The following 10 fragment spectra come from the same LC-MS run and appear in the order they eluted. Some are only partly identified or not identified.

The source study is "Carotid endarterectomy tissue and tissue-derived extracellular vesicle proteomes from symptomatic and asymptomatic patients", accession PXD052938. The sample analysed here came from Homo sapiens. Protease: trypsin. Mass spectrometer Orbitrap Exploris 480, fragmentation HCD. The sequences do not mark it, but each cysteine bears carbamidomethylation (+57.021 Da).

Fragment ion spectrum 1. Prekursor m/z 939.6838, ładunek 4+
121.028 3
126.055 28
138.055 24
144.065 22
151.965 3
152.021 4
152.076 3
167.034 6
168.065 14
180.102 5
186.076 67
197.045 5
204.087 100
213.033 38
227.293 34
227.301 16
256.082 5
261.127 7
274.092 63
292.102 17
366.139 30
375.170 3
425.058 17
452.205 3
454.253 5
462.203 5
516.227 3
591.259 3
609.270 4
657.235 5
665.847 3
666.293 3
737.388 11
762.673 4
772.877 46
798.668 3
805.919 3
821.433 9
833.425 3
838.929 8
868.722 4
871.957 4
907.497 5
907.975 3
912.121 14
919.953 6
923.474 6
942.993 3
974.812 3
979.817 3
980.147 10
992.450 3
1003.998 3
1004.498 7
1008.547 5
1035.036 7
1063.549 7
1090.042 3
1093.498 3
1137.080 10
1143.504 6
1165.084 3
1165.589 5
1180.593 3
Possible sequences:
- IM(ox)NSFGPSAATPAPPGVDTPPPSRPEK and O-linked sugar of composition HexNAc2Hex2NeuAc1 (+1021.360 Da), position not fixed by the fragments 0.90
Fragment assignments: 204.087 ox HexNAc; 186.076 ox HexNAc-H2O; 274.092 ox NeuAc-H2O; 366.139 ox HexHexNAc; 138.055 ox HexNAc fragment; 144.065 ox HexNAc fragment; 292.102 ox NeuAc; 912.121 Y0+++; 168.065 ox HexNAc-2H2O; 737.388 y14++; 1137.080 y23++; 980.147 Y1+++ isotope; 821.433 y16++; 261.127 b2; 1063.549 y22++; 1035.036 y21++; 907.497 y8; 462.203 b4; 454.253 y8++; 1008.547 y9; 657.235 ox HexHexNAcNeuAc; 609.270 b5; 871.957 y17++; 979.817 Y1+++; 1093.498 b11; 666.293 b6; 942.993 y19++; 591.259 b5-H2O; 992.450 b10; 1180.593 y24++; 375.170 b3

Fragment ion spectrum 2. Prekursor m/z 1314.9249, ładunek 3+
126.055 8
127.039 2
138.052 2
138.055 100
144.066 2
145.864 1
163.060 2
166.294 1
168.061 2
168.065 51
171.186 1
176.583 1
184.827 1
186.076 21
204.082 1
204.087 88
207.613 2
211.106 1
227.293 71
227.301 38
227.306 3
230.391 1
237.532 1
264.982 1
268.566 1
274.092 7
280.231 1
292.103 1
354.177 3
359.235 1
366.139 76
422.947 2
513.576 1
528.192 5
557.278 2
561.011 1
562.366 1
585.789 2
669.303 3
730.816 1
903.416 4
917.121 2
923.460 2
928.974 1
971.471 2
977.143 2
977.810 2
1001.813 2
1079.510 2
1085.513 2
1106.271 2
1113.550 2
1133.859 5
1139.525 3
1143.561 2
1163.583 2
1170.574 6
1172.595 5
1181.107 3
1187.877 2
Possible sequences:
- QPQPNVSELVVGPLPHPSYM(ox)R carrying about 1582 Da of N-glycan of unsettled composition 0.90
Fragment assignments: 138.055 ox HexNAc fragment; 204.087 ox HexNAc; 366.139 ox HexHexNAc; 168.065 ox HexNAc-2H2O; 186.076 ox HexNAc-H2O; 1170.574 y10; 528.192 ox Hex2HexNAc; 903.416 y7; 669.303 y5; 354.177 b3; 1181.107 Y0++; 144.066 ox HexNAc fragment; 1113.550 y9; 585.789 y10++; 977.143 Y3+++; 557.278 y9++

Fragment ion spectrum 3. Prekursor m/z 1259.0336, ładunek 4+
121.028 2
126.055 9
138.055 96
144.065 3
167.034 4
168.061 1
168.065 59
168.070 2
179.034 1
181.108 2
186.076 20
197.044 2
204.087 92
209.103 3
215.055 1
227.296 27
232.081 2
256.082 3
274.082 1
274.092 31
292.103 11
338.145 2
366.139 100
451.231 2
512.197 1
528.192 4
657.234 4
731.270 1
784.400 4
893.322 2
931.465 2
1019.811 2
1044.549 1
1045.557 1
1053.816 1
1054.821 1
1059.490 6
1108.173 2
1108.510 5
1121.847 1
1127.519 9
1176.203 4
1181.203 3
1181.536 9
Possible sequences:
- HAELSFVFLTDGVTGN(HexNAc4Hex5Fuc1NeuAc1)DSLHESAHSM(ox)R 0.90
Monoisotopic mass: 5032.1072 Da | Share of listed intensity explained: 86% | Protein's organism: Homo sapiens | Residues whose order the peaks leave open: H1-A2, S5-V7, T10-R27
Fragment assignments: 366.139 ox HexHexNAc; 138.055 ox HexNAc fragment; 204.087 ox HexNAc; 168.065 ox HexNAc-2H2O; 274.092 ox NeuAc-H2O; 186.076 ox HexNAc-H2O; 292.103 ox NeuAc; 1181.536 Y3+++ isotope; 1059.490 Y1+++; 1108.510 Y1+Fuc+++ isotope; 528.192 ox Hex2HexNAc; 657.234 ox HexHexNAcNeuAc; 784.400 b7; 144.065 ox HexNAc fragment; 209.103 b2; 1181.203 Y3+++; 931.465 b8; 1108.173 Y1+Fuc+++; 181.108 a2; 338.145 b3; 451.231 b4; 512.197 ox HexHexNAcFuc; 1045.557 b9 isotope; 1044.549 b9

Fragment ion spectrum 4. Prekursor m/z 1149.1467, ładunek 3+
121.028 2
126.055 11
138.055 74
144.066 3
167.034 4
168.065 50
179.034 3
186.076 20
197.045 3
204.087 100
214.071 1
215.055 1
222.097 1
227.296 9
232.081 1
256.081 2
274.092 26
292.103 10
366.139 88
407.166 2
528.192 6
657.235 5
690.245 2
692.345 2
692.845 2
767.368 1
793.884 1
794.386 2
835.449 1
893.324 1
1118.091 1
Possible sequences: no reliable match

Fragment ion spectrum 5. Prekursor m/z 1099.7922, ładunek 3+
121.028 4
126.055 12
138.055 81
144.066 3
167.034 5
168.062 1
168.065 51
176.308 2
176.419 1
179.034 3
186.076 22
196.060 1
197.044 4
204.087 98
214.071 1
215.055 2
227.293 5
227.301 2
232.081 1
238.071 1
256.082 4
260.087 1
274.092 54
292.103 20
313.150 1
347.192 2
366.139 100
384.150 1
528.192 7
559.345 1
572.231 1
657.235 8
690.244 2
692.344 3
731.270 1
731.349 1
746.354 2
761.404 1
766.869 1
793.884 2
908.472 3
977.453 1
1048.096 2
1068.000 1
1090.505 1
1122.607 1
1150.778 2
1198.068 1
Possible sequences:
- N(HexNAc4Hex5NeuAc1)M(ox)TLFSDLVAEK 0.90
Monoisotopic mass: 3296.3522 Da | Share of listed intensity explained: 86% | Protein's organism: Homo sapiens | Residues whose order the peaks leave open: N1-M2, T3-L4, S6-D7, L8-V9, A10-K12
Fragment assignments: 366.139 ox HexHexNAc; 204.087 ox HexNAc; 138.055 ox HexNAc fragment; 274.092 ox NeuAc-H2O; 168.065 ox HexNAc-2H2O; 186.076 ox HexNAc-H2O; 292.103 ox NeuAc; 657.235 ox HexHexNAcNeuAc; 528.192 ox Hex2HexNAc; 144.066 ox HexNAc fragment; 692.344 Y0++; 908.472 y8; 347.192 y3; 793.884 Y1++; 761.404 y7; 559.345 y5; 1122.607 y10

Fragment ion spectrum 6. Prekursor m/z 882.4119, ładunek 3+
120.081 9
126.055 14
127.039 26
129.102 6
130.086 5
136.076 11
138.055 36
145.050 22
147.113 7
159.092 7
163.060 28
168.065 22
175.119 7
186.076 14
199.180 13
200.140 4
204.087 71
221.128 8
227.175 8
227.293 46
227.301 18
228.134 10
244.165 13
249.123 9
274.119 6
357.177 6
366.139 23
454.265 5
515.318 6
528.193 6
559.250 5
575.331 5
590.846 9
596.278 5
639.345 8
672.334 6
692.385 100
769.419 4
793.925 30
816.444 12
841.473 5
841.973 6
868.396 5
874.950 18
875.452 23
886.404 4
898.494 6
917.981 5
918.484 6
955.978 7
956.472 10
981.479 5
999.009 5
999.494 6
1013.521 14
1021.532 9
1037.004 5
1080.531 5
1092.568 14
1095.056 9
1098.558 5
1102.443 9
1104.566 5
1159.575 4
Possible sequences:
- FTPPVVN(HexNAc2Hex5)VTWLR 0.90
Monoisotopic mass: 2644.2154 Da | Share of listed intensity explained: 30% | Protein's organism: Homo sapiens | Residues whose order the peaks leave open: F1-T2, P3-V8, T9-L11
Fragment assignments: 204.087 ox HexNAc; 138.055 ox HexNAc fragment; 366.139 ox HexHexNAc; 168.065 ox HexNAc-2H2O; 186.076 ox HexNAc-H2O; 816.444 Y1++; 120.081 F immonium; 249.123 b2; 590.846 y10++; 221.128 a2; 175.119 y1; 159.092 W immonium; 918.484 Y2++ isotope; 528.193 ox Hex2HexNAc; 999.009 Y3++; 575.331 y4; 917.981 Y2++

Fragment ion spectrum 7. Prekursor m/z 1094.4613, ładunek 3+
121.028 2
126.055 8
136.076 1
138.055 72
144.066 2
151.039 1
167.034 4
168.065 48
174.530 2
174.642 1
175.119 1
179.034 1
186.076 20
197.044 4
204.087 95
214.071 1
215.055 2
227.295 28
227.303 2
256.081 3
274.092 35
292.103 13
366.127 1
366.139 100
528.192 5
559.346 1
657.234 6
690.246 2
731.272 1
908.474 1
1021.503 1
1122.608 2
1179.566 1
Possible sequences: unknown

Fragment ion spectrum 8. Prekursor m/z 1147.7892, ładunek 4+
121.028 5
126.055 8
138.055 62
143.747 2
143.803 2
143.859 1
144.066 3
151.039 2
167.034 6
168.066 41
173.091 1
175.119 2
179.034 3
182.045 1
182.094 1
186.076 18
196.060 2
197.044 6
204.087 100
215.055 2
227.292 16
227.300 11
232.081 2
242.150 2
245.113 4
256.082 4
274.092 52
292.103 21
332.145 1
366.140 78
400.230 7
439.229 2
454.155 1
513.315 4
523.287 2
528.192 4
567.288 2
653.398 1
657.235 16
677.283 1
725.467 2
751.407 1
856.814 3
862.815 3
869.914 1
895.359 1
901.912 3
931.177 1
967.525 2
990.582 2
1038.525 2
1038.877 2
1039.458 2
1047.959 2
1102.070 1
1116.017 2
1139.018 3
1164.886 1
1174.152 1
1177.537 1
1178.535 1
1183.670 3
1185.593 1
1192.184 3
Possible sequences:
- QLINALQIN(HexNAc4Hex5NeuAc2)NTAVGHALVLPAGR 0.90
Monoisotopic mass: 4587.1220 Da | Share of listed intensity explained: 78% | Protein's organism: Homo sapiens | Residues whose order the peaks leave open: Q1-L2, I3-L6, Q7-V13, G14-A16, L17-V18, P20-G22
Fragment assignments: 204.087 ox HexNAc; 366.140 ox HexHexNAc; 138.055 ox HexNAc fragment; 274.092 ox NeuAc-H2O; 168.066 ox HexNAc-2H2O; 292.103 ox NeuAc; 186.076 ox HexNAc-H2O; 657.235 ox HexHexNAcNeuAc; 400.230 y4; 528.192 ox Hex2HexNAc; 513.315 y5; 1192.184 Y0++; 144.066 ox HexNAc fragment; 862.815 Y1+++; 523.287 b5-NH3; 725.467 y7; 990.582 y10; 242.150 b2; 175.119 y1; 653.398 b6; 173.091 int(TA)

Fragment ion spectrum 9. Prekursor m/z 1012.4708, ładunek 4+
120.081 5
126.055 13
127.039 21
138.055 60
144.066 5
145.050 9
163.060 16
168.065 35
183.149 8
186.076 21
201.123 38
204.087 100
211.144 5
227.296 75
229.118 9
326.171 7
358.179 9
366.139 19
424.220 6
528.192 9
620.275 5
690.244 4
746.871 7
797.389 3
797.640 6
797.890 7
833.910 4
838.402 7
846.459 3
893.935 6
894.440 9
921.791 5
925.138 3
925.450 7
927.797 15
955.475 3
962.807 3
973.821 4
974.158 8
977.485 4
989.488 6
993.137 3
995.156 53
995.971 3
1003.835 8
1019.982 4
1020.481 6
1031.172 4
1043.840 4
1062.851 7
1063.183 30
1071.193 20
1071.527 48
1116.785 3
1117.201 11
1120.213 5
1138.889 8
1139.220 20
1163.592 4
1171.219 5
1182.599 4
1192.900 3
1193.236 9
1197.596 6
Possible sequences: not identified

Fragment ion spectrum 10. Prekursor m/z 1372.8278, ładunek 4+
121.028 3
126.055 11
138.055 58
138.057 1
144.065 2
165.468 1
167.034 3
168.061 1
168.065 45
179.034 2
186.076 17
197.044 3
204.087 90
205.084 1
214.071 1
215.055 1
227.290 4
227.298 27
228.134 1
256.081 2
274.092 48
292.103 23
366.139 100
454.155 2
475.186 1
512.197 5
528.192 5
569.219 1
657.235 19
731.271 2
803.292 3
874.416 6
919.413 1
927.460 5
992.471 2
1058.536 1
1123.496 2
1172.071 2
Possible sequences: no reliable match